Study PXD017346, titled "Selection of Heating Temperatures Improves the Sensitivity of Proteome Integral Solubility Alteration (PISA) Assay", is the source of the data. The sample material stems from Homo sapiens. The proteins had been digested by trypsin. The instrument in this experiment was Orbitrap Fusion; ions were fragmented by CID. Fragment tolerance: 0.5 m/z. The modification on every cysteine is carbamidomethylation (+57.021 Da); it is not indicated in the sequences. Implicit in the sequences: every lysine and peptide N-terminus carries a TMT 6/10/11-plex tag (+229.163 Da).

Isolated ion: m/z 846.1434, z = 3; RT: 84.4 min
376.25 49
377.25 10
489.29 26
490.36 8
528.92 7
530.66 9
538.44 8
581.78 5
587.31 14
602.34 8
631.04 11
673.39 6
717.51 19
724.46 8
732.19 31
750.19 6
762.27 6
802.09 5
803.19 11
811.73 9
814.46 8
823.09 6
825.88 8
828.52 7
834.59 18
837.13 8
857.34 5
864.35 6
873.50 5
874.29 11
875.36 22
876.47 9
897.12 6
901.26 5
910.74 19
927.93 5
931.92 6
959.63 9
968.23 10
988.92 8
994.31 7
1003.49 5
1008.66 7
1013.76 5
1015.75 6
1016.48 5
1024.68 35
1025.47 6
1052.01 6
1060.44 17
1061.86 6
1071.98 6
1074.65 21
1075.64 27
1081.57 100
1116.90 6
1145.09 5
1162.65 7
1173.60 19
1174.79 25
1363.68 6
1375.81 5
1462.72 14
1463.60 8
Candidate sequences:
#1 IMESLAWLSDSPLFDLIK (confidence 99%)
Mods: only the fixed ones
Calculated mass: 2535.4064 Da
From protein: Retinoblastoma-associated protein (RB1, P06400)
Residues: 557-574
Protein's organism: Homo sapiens
Precursor neutral mass: 2535.408 Da
Interpreted peaks: 376.25 (y1) | 377.25 (y1 isotope) | 489.29 (y2) | 490.36 (y2 isotope) | 587.31 (b8++) | 602.34 (y3) | 631.04 (b9++) | 717.51 (y4) | 732.19 (b11++) | 823.09 (y12-H2O++) | 837.13 (b13++) | 864.35 (y5) | 910.74 (b14++) | 968.23 (b15++) | 1024.68 (b16++) | 1060.44 (b7) | 1071.98 (b17-H2O++) | 1074.65 (y7) | 1081.57 (b17++) | 1173.60 (b8) | 1363.68 (y10) | 1375.81 (b10) | 1462.72 (b11) | 1463.60 (b11 isotope)